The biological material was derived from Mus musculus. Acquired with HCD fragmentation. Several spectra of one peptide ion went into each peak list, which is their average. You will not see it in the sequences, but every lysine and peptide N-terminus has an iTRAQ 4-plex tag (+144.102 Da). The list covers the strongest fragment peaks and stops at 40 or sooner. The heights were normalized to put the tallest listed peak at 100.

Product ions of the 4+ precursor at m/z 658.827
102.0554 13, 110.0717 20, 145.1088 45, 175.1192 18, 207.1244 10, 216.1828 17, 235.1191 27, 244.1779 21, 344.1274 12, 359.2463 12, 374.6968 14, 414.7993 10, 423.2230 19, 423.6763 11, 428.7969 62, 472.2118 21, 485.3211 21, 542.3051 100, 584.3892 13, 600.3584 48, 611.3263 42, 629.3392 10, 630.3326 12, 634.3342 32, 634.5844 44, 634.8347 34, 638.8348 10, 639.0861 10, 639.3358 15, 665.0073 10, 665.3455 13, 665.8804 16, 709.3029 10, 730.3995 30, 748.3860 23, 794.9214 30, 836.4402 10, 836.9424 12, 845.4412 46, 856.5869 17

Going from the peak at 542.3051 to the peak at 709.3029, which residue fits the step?
The spacing of 166.9978 matches serine (S) with phosphorylation, whose residue mass is 166.9984.

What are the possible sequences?
VLQVKPMDMEETPHS[Phospho]PQAAR
Estimated confidence: confident
Lower-ranked matches: none

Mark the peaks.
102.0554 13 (immonium E), 110.0717 20 (immonium H), 145.1088 45 (intact tag), 175.1192 18 (y(1)), 207.1244 10 (PH-CO internal), 216.1828 17 (a(1)), 235.1191 27 (PH internal), 244.1779 21 (b(1)), 344.1274 12 (PMD internal), 359.2463 12 (?), 374.6968 14 (y(7)-H3PO4^2+), 414.7993 10 (?), 423.2230 19 (y(8)-H3PO4^2+), 423.6763 11 (?), 428.7969 62 (b(5)^2+), 472.2118 21 (y(8)^2+), 485.3211 21 (b(3)), 542.3051 100 (y(5)), 584.3892 13 (b(4)), 600.3584 48 (b(8)^2+), 611.3263 42 (y(6)-H3PO4), 629.3392 10 (?), 630.3326 12 (?), 634.3342 32 (p-H3PO4^4+), 634.5844 44 (p-H3PO4^4+ isotope), 634.8347 34 (p-H3PO4^4+ 2nd isotope), 638.8348 10 (?), 639.0861 10 (?), 639.3358 15 (?), 665.0073 10 (?), 665.3455 13 (?), 665.8804 16 (b(9)^2+), 709.3029 10 (y(6)), 730.3995 30 (b(10)^2+), 748.3860 23 (y(7)-H3PO4), 794.9214 30 (b(11)^2+), 836.4402 10 (b(12)-H2O^2+), 836.9424 12 (b(12)-H2O^2+ isotope), 845.4412 46 (b(12)^2+), 856.5869 17 (b(5))

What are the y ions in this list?
y1, y5, y6 and y8.